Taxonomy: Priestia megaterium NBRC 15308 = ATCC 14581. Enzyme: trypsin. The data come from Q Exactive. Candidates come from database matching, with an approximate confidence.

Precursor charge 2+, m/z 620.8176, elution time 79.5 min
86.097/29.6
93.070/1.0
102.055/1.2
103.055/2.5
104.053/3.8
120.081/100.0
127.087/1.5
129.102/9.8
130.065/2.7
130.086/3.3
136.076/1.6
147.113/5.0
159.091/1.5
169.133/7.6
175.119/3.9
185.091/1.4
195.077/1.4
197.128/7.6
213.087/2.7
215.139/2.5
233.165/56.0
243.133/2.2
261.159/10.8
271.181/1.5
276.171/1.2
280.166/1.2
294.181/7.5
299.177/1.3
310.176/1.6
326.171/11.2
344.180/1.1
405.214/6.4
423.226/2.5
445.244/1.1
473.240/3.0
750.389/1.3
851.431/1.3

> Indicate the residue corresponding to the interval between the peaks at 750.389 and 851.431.
That is a gap of 101.042, so it matches threonine (T) (residue mass 101.048).

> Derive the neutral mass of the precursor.
By the relation M = (m/z − 1.00728) × 2, M is 1239.621 Da.

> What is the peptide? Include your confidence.
FLETMPVEFK (prob. 99%)

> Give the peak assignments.
120.081 Imm-F
233.165 a2
86.097 Imm-L/I
326.171 internal PVE
261.159 b2
129.102 y1-H2O
169.133 internal PV-CO
197.128 internal PV
294.181 y2
405.214 y3-H2O
147.113 y1
104.053 Imm-M
130.086 y1-NH3
473.240 b4-H2O
215.139 internal LE-CO
423.226 y3
243.133 internal LE
310.176 y5 2+
750.389 y6
851.431 y7
276.171 y2-H2O
102.055 Imm-E
344.180 internal LET

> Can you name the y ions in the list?
y1, y2, y3, y5, y6 and y7.